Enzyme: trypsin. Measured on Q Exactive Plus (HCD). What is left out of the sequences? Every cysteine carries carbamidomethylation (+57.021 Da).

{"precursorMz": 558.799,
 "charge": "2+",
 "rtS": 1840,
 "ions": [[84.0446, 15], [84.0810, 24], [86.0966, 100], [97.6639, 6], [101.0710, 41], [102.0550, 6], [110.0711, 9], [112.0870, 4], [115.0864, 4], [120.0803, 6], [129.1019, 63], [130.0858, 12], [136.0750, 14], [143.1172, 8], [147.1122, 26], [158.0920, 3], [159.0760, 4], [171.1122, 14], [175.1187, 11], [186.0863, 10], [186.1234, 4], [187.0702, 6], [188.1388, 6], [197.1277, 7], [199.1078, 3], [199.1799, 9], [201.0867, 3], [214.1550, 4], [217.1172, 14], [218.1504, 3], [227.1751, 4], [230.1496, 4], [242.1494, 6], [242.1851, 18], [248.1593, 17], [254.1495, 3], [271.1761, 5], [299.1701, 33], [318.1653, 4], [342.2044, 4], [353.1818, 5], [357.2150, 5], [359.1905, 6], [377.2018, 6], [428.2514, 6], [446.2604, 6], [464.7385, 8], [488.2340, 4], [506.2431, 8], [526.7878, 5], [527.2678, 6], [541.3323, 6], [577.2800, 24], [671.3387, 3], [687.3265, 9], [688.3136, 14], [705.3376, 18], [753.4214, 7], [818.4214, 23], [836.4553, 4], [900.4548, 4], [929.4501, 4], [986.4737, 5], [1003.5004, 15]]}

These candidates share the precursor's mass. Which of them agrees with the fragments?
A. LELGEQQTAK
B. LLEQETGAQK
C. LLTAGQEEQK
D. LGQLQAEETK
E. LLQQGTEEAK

Candidate D.

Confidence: 0.99
Labelled peaks: {"imm. L/I": 86.0966, "y1-H2O": 129.1019, "imm. Q": 101.0710, "b3": 299.1701, "y1": 147.1122, "imm. K-NH3": 84.0810, "y5": 577.2800, "y7": 818.4214, "y6": 705.3376, "y2": 248.1593, "imm. E-H2O": 84.0446, "y9": 1003.5004, "b2": 171.1122, "y6-NH3": 688.3136, "y1-NH3": 130.0858, "GQ internal": 186.0863, "y6-H2O": 687.3265, "y8-H2O++": 464.7385, "y4": 506.2431, "a2": 143.1172, "QL internal": 242.1494, "y3": 377.2018, "y3-H2O": 359.1905, "imm. E": 102.0550, "y9-NH3": 986.4737, "a3": 271.1761, "y8-NH3": 929.4501, "QL-CO internal": 214.1550, "y4-H2O": 488.2340, "y2-H2O": 230.1496, "AE internal": 201.0867, "GQ-CO internal": 158.0920}